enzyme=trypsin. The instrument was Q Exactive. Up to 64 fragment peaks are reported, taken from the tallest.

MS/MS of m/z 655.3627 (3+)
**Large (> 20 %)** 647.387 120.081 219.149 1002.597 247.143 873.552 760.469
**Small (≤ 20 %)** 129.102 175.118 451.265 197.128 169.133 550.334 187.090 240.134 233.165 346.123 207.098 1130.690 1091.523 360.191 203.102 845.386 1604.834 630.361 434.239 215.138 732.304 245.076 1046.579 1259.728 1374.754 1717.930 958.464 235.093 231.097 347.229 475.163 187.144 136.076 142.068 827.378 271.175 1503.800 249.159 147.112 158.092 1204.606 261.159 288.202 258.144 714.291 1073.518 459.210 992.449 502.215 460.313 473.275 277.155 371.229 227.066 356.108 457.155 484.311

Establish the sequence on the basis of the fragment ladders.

Converting the precursor at m/z 655.3627 (3+) to neutral mass gives 1963.066 Da.

y series, reading in from the C-terminus, initial value water plus a proton (19.018):
y1 175.118: +156.100 = R
y2 288.202: +113.084 = L/I
y3 451.265: +163.063 = Y
y4 550.334: +99.069 = V
y5 647.387: +97.053 = P
y6 760.469: +113.082 = L/I
y7 873.552: +113.083 = L/I
y8 1002.597: +129.045 = E
y9 1130.690: +128.093 = K
y10 1259.728: +129.038 = E
y11 1374.754: +115.026 = D
y12 1503.800: +129.046 = E
y13 1604.834: +101.034 = T
y14 1717.930: +113.096 = L/I
Whole peptide (MH+) minus the last y ion: 246.14 = a gap that could be F + V

b series, N-terminal end first, starting from the mass of a proton (1.007):
b2 247.143: +246.136 = a gap that could be F + V
b 1091.523: +844.380 = a stretch that the mass alone does not identify
b 1204.606: +113.083 = L/I

Result: <gap 246.136>LTEDEKELLPVYLR, incomplete where a mass is shown. Read L as L or I.

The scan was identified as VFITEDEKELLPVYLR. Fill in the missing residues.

246.136: VF, 246.137 by calculation
The whole peptide comes to 1963.067 Da, against 1963.066 measured.

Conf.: 99%
Ion assignments: {"120.081": "immonium F", "136.076": "immonium Y", "158.092": "y1-NH3", "169.133": "int PV-CO", "175.118": "y1", "187.144": "int IT-CO", "197.128": "int PV", "203.102": "int TE-CO", "215.138": "int IT", "219.149": "a2", "227.066": "int ED-H2O", "231.097": "int TE", "233.165": "int FI-CO", "240.134": "int EK-H2O", "245.076": "int ED", "247.143": "b2", "249.159": "int YL-CO", "258.144": "int EK", "261.159": "int FI", "271.175": "y2-NH3", "277.155": "int YL", "288.202": "y2", "346.123": "int TED", "360.191": "int PVY", "371.229": "int KEL", "434.239": "y3-NH3", "451.265": "y3", "459.210": "int ITED", "473.275": "int LPVY", "475.163": "int TEDE", "484.311": "int KELL", "502.215": "int EDEK", "550.334": "y4", "647.387": "y5", "760.469": "y6", "873.552": "y7", "1002.597": "y8", "1073.518": "b9-H2O", "1091.523": "b9", "1130.690": "y9", "1204.606": "b10", "1259.728": "y10", "1374.754": "y11", "1503.800": "y12", "1604.834": "y13", "1717.930": "y14"}